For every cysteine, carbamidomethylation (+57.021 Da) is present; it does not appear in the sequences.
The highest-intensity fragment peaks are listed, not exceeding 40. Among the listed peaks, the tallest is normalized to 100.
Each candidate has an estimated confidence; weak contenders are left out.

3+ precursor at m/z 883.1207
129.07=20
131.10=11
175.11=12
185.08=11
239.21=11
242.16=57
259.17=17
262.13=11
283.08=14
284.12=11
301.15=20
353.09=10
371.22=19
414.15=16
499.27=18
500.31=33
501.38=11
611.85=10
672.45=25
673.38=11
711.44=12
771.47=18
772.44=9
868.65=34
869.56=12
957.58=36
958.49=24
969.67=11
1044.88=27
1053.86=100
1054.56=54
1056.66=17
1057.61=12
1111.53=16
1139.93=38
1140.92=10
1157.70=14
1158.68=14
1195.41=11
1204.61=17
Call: GALQGDPASDKPDTHTVWVGDVLIR
P(correct): 99%
Other possibilities: none close
Modifications: none | Calculated monoisotopic mass: 2646.3402 Da | Error: +0.0 ppm | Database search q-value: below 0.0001 | Protein: FeS assembly protein SufD (MSMEI_3044, I7FLB0) | Organism: Mycolicibacterium smegmatis | Neutral mass: 2646.340 Da | Residues whose order the peaks leave open: G1-A2, P7-A8, S9-D10, K11-H15, G20-D21, V22-I24
Peak labels: y1 +R (175.11) | y4 +VLI (500.31) | y6 +GD (672.45) | y7 +V (771.47) | y8 +W (957.58) | y9 +V (1056.66) | y10 +T (1157.70) | y15++ (868.65) | y17++ +SD (969.67) | y19++ +PA (1053.86) | y20++ +D (1111.53) | y21++ +G (1139.93) | b2 +GA (129.07) | b3 +L (242.16) | y4 M+1 (501.38) | y6 M+1 (673.38) | y7 M+1 (772.44) | y8 M+1 (958.49) | y9 M+1 (1057.61)

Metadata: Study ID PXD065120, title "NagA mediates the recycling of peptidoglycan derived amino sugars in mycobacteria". Taxonomy: Mycolicibacterium smegmatis. Experimental condition: material: whole cells; medium: Middlebrook 7H9; time: mid-exponential phase (OD600 0.8); genotype: nagA deletion mutant. Protein cleavage by trypsin. The data come from Orbitrap Fusion. Fragment tolerance: 0.5 m/z.